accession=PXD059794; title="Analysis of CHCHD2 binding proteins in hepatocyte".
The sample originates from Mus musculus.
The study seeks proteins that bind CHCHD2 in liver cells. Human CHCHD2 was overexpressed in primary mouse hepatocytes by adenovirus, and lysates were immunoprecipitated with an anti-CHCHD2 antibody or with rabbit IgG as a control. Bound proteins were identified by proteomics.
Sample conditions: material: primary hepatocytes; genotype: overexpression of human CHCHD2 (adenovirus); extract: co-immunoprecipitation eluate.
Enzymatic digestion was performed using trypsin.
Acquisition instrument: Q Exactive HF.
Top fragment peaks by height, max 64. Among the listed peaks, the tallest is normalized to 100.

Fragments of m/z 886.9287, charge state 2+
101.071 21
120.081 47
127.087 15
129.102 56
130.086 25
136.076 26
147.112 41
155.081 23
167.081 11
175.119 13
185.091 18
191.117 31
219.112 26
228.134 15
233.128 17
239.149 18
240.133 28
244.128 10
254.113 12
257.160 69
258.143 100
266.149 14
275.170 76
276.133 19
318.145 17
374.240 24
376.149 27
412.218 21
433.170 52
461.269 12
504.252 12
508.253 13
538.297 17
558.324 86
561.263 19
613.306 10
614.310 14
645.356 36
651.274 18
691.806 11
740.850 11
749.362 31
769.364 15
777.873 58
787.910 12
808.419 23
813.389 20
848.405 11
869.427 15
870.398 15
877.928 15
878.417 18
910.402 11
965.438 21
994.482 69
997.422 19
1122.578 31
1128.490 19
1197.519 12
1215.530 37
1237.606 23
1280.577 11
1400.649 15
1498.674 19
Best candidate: FAGPYDKGEYSPSVQK
Match probability: 0.99
Other possibilities: nothing close
Modified residues: none
Error: +0.6 ppm
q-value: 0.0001
Source protein: Uricase (Uox, P25688)
Organism: Mus musculus
Precursor neutral mass: 1771.843 Da
Residues whose order the peaks leave open: G8-E9
Fragment assignments: imm Q = 101.071, imm F = 120.081, internal-GP-28 = 127.087, y1-18 = 129.102, y1-17 = 130.086, imm Y = 136.076, y1 = 147.112, internal-GP = 155.081, internal-SP-18 = 167.081, internal-SP = 185.091, a2 = 191.117, b2 = 219.112, internal-VQ = 228.134, internal-DK = 244.128, y2-18 = 257.160, y2-17 = 258.143, y2 = 275.170, b3 = 276.133, internal-GPY = 318.145, y3 = 374.240, internal-PYD = 376.149, internal-PSVQ = 412.218, internal-GPYD = 433.170, y4 = 461.269, y5 = 558.324, internal-PYDKG = 561.263, y6 = 645.356, b6 = 651.274, b13-17^2 = 691.806, y13^2 = 749.362, y14-17^2 = 769.364, y14^2 = 777.873, y7 = 808.419, y15^2 = 813.389, precursor-18^2 = 877.928, precursor-17^2 = 878.417, b9 = 965.438, y9 = 994.482, y10 = 1122.578, b10 = 1128.490, b11-18 = 1197.519, b11 = 1215.530, y11 = 1237.606, y12 = 1400.649, b14 = 1498.674